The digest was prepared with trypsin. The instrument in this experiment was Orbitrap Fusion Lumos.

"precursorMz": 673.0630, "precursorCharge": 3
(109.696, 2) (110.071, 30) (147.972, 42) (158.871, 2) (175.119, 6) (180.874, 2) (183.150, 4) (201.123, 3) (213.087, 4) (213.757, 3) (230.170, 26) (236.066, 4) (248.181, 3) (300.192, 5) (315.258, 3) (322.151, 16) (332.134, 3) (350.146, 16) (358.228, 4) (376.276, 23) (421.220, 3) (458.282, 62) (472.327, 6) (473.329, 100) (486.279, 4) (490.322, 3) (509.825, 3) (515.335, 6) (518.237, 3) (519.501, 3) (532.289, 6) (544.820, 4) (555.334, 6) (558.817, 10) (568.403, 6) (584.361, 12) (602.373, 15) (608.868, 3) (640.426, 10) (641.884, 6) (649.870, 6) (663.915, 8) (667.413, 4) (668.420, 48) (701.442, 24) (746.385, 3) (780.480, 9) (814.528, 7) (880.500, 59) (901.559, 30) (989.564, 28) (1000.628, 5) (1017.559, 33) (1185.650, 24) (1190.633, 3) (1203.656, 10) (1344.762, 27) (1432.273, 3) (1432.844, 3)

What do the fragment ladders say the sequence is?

The precursor, m/z 673.0630 with charge state 3+, has neutral mass 2016.167 Da.

With water plus a proton (19.018) as the starting point, the y ladder from the C-terminus reads:
y1 376.276: +357.258 = K(+229.16)
y2 473.329: +97.053 = P
y3 602.373: +129.044 = E
y4 701.442: +99.069 = V
y5 814.528: +113.086 = L/I
y6 901.559: +87.031 = S
y7 1000.628: +99.069 = V
From the final y ion to the whole peptide (MH+): 1016.55 = an unread stretch

b series, N-terminal residue first, counted from a proton (1.007):
b? 458.282: +457.275 = perhaps D + L/I, or E + V, or M + P, after taking off the terminal +229.16 (order unknown)
b? 555.334: +97.052 = P
b? 668.420: +113.086 = L/I
b? 880.500: +212.080 = perhaps D + P (order unknown)
b? 1017.559: +137.059 = H
b? 1203.656: +186.097 = perhaps W, or S + V (order unknown)

These steps get as far as [457.275]PL[212.080]HVSLVEPK(+229.16), leaving the gaps open. L = Leu or Ile.

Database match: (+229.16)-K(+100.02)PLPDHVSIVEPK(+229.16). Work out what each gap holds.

(+229.16)-K(+100.02) weighs 457.274, for the gap of 457.275.
PD weighs 212.080, for the gap of 212.080.
The whole peptide comes to 2016.166 Da, against 2016.167 measured.

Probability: 90%
Explained peaks: 110.071 = imm(H) | 201.123 = internal-SI | 213.087 = internal-PD | 230.170 = whole tag | 300.192 = internal-VSI | 350.146 = internal-PDH | 376.276 = y1 | 458.282 = b1 | 473.329 = y2 | 555.334 = b2 | 558.817 = b7(2+) | 584.361 = y3-H2O | 602.373 = y3 | 640.426 = a3 | 649.870 = b9-H2O(2+) | 668.420 = b3 | 701.442 = y4 | 814.528 = y5 | 880.500 = b5 | 901.559 = y6 | 989.564 = a6 | 1000.628 = y7 | 1017.559 = b6 | 1185.650 = b8-H2O | 1203.656 = b8